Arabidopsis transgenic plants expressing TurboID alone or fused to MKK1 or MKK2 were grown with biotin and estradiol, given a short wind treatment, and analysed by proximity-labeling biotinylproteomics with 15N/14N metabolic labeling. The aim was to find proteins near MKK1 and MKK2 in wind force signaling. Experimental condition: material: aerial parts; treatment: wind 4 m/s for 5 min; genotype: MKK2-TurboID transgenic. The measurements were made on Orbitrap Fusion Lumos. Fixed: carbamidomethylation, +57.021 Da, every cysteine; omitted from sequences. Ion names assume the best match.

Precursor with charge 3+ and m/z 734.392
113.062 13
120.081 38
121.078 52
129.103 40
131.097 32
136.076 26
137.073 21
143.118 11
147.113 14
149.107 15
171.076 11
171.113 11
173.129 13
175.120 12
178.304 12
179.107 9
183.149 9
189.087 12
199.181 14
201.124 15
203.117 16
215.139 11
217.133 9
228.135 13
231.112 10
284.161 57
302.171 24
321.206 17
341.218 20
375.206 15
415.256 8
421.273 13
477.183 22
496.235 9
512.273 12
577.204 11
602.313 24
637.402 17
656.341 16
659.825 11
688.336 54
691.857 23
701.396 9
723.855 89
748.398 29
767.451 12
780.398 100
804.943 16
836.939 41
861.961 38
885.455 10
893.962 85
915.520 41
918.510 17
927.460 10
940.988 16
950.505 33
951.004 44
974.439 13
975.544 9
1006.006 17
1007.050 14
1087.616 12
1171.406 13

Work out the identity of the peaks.
y(1) at 175.120, y(8)(2+) at 496.235, y(10)(2+) at 602.313, y(11)(2+) at 659.825, y(12)(2+) at 688.336, y(13)(2+) at 723.855, y(14)(2+) at 780.398, y(15)(2+) at 836.939, y(16)(2+) at 893.962, y(17)(2+) at 950.505, y(18)(2+) at 1007.050, b(2) at 189.087, b(3) at 302.171, b(4) at 415.256, y(8)-64 at 927.460, y(8)-17 at 974.439, y(12)-64(2+) at 656.341, y(13)-64(2+) at 691.857, y(14)-64(2+) at 748.398, y(15)-64(2+) at 804.943, y(16)-64(2+) at 861.961, y(16)-17(2+) at 885.455, y(17)-64(2+) at 918.510, b(2)-18 at 171.076, b(3)-18 at 284.161, b(5)-17 at 512.273, int(TL) at 215.139, int(LN) at 228.135, int(LLN) at 341.218, y(17)(2+) isotope at 951.004

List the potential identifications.
STLLNLLAGDLVPTEGEM[+15.9949]RR (0.99)

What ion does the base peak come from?
The peak at m/z 780.398 is the ion y(14)(2+), which here means the last 14 residues (LAGDLVPTEGEMRR), charge 2+.

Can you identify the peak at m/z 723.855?
m/z 723.855 corresponds to y(13)(2+), i.e. the last 13 residues (AGDLVPTEGEMRR), charge 2+.

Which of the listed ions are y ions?
y1, y8, y10, y11, y12, y13, y14, y15, y16, y17 and y18.

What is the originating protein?
ABC transporter F family member 4 (ABCF4, Q9M1H3), residues 537 to 556.